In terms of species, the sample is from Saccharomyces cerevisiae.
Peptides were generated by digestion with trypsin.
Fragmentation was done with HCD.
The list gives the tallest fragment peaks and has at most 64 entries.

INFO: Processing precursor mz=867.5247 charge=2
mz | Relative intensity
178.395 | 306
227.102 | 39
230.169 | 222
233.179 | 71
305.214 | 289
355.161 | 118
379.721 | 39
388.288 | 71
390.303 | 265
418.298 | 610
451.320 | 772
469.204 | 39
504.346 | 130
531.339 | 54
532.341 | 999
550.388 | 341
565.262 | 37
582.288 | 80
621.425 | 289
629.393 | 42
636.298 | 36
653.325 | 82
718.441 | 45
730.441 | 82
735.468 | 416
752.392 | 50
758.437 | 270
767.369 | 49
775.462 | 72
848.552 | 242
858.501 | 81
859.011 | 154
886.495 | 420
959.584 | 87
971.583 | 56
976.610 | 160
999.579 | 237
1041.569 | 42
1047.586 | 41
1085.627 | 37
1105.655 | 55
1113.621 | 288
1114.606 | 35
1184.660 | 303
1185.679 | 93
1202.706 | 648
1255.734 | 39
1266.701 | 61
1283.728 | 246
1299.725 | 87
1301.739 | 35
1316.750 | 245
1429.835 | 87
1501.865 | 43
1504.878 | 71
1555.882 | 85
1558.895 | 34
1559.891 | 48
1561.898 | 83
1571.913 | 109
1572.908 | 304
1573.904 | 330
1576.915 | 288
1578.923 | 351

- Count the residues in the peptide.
  The peptide has 10 residues.

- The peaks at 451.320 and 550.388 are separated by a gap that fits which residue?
  A gap of 99.068 fits valine (V), residue mass 99.068.

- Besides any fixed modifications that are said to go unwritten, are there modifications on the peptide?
  Yes, the peptide has a TMTpro tag on the N-terminus and a TMTpro tag on K10.

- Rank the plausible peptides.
  (+304.21)-LNPEQLNAVK(+304.21) [99%]

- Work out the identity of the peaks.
  int PE = 227.102 | cleaved tag = 305.214 | int PEQ = 355.161 | a1 = 390.303 | b1 = 418.298 | y1 = 451.320 | int NPEQ = 469.204 | a2 = 504.346 | b2 = 532.341 | y2 = 550.388 | int PEQLN = 582.288 | y3 = 621.425 | b3 = 629.393 | int PEQLNA = 653.325 | y4-NH3 = 718.441 | a4 = 730.441 | y4 = 735.468 | b4 = 758.437 | y5 = 848.552 | a5 = 858.501 | precursor-NH3(2+) = 859.011 | b5 = 886.495 | y6-NH3 = 959.584 | a6 = 971.583 | y6 = 976.610 | b6 = 999.579 | a7 = 1085.627 | y7 = 1105.655 | b7 = 1113.621 | b8 = 1184.660 | y8-NH3 = 1185.679 | y8 = 1202.706 | a9 = 1255.734 | b9-NH3 = 1266.701 | b9 = 1283.728 | y9-NH3 = 1299.725 | y9 = 1316.750

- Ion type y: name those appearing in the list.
  y1, y2, y3, y4, y5, y6, y7, y8 and y9.

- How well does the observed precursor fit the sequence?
  Error +0.9 ppm vs. calculated m/z 867.5239.

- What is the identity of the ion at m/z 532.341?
  The peak at m/z 532.341 is assigned to b2, which represents the first 2 residues (LN), charge 1+.

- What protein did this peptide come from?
  Prefoldin subunit 5 (GIM5, Q04493), residues 11 to 20.